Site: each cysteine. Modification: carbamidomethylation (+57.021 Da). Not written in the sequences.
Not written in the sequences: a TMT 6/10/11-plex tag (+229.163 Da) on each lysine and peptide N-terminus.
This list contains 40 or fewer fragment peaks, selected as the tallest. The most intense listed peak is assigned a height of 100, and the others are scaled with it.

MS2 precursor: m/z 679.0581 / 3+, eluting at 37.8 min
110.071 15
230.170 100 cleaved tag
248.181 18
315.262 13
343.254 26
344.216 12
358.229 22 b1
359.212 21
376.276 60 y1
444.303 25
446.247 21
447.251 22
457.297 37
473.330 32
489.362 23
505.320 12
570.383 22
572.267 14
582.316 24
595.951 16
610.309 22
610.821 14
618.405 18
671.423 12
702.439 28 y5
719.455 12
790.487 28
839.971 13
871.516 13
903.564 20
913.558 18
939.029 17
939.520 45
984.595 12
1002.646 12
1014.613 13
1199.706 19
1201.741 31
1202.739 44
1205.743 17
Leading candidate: QQEVVVAGASLPASAK with a sodium ion in place of a proton (+21.982 Da) (unlocalised) - 0.25; or another sequence or form - 0.75
Measured neutral mass: 2034.152 Da

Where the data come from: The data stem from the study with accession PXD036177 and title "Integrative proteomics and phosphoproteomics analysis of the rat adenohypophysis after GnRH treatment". Sample source (organism): Rattus norvegicus. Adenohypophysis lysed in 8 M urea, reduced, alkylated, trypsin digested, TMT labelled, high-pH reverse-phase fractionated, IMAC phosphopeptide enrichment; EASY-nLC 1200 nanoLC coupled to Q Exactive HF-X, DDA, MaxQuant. Recorded for this sample: material: adenohypophysis; multiplexed conditions: negative control and GnRH (gonadorelin) treated. Digestion was done with trypsin. The experiment used HCD for fragmentation.